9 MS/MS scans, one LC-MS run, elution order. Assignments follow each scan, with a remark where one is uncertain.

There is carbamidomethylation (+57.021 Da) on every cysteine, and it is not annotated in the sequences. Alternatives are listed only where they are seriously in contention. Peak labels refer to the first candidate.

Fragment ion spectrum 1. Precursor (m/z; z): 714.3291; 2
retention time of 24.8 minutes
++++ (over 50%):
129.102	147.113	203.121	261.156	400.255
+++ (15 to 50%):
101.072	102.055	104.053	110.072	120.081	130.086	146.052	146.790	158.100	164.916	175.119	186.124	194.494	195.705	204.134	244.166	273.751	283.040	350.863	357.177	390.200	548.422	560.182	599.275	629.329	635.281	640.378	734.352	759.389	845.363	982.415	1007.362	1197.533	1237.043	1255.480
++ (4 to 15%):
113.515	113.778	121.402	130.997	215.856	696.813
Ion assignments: none
Match: unassigned

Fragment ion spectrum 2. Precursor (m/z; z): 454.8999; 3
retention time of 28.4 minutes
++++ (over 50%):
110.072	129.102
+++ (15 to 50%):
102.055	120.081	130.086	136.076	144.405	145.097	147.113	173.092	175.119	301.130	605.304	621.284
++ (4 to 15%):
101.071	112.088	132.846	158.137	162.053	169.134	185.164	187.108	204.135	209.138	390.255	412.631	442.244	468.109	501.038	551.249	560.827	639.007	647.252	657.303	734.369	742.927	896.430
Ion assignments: none
Match: no confident match

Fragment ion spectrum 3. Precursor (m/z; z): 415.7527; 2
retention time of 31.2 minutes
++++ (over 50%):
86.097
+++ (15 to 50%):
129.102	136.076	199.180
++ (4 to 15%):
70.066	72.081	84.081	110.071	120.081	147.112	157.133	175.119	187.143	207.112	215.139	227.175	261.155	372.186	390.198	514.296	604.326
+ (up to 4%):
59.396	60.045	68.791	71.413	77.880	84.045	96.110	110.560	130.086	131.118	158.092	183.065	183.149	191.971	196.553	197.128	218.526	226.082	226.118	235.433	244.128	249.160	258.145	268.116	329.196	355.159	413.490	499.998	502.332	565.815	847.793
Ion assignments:
mz,ion
84.045,imm(E-H2O)
84.081,imm(K-NH3)
86.097,imm(L/I)
129.102,y1-H2O
130.086,y1-NH3
147.112,y1
187.143,internal IT-CO
197.128,internal IT-H2O
199.180,a2
215.139,internal IT
227.175,b2
244.128,y2-NH3
261.155,y2
372.186,y3-H2O
390.198,y3
604.326,y5
Match: IITIENK
Est. probability: 40%
Runners-up: none of these 60%

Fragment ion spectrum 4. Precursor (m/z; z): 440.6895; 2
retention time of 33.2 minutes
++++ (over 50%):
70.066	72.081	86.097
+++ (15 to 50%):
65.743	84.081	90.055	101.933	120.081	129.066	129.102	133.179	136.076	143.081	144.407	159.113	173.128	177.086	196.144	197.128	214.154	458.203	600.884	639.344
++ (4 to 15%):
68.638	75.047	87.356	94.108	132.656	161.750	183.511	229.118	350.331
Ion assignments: none
Match: none found

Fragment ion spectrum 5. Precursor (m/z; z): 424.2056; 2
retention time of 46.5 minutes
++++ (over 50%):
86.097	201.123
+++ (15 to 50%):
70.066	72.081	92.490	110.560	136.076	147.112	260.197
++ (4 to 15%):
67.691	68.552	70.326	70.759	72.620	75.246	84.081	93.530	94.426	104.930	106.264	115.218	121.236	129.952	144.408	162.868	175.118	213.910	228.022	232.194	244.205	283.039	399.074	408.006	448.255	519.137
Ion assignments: none
Match: unknown

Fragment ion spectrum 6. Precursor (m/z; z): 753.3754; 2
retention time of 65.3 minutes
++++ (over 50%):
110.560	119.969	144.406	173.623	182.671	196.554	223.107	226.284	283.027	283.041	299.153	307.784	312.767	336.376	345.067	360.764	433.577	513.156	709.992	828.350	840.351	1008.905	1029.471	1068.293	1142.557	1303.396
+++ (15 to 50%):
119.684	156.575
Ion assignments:
mz,ion
223.107,a2
1029.471,y8
1142.557,y9
Match: SYILTCEHDVLR
Est. probability: 60%
Runners-up: none of these 40%

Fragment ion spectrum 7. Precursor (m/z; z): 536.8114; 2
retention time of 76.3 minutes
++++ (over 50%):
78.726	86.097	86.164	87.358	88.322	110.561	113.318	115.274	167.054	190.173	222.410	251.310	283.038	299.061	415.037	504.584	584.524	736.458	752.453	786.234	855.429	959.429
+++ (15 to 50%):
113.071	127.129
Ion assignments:
mz,ion
86.097,imm(L/I)
736.458,y6
Match: [Gln->pyro-Glu]-QPQLYKKGK
Est. probability: 30%
Runners-up: none of these 70%

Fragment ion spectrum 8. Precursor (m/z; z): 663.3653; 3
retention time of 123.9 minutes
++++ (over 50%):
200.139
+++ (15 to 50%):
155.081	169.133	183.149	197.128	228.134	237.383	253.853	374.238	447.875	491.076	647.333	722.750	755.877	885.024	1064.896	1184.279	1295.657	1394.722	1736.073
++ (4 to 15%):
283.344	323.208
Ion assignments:
mz,ion
200.139,a2
228.134,b2
323.208,b3-H2O
1295.657,y11
1394.722,y12
Match: NLLGPVVGNFCMNLAIKK
Est. probability: 60%
Runners-up: none of these 40%

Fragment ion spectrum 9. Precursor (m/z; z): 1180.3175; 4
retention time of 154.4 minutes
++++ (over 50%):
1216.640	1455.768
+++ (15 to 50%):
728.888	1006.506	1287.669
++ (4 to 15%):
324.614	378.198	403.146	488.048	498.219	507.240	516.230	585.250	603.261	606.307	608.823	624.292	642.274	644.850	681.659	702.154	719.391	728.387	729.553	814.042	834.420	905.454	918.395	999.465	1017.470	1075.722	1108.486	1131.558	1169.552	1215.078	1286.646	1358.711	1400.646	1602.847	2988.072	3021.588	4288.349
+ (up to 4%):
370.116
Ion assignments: none
Match: unknown

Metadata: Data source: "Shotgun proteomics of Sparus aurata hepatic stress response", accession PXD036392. Organism(s): Sparus aurata. Recorded for this sample: material: liver; trial: net handling; time: 45 days. Peptides were generated by digestion with trypsin. The experiment used Q Exactive as its mass spectrometer.